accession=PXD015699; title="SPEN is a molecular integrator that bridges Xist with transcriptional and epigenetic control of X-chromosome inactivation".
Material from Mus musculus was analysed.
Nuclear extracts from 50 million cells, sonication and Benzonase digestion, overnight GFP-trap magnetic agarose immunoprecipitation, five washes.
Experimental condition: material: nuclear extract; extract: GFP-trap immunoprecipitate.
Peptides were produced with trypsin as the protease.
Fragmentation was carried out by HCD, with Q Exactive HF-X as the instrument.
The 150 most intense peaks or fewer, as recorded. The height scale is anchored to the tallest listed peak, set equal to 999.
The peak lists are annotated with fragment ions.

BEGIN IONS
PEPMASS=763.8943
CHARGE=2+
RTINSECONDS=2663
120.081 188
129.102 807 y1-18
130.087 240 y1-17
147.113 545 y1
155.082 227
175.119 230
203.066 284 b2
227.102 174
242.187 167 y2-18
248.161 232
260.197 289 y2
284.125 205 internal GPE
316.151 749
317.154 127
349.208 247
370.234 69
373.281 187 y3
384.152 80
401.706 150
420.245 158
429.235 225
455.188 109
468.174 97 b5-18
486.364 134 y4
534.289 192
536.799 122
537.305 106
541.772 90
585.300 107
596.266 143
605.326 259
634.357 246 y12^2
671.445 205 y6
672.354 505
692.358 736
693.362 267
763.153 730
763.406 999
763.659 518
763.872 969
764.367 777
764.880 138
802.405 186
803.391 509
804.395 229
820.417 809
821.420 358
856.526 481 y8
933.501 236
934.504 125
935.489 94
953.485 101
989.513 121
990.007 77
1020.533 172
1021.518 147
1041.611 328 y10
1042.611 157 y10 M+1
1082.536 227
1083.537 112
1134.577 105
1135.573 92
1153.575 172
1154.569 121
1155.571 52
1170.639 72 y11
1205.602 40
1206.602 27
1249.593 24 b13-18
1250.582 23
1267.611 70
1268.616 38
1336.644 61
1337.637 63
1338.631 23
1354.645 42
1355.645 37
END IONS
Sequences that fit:
- SDGPEGQGQGQLLIK, 0.99
Modifications: none; Error: +0.3 ppm; Bond coverage: 10 of 14; Protein match: Nucleoporin NUP188 (Nup188, Q6ZQH8); Location: 798-812; Observed mass: 1525.774 Da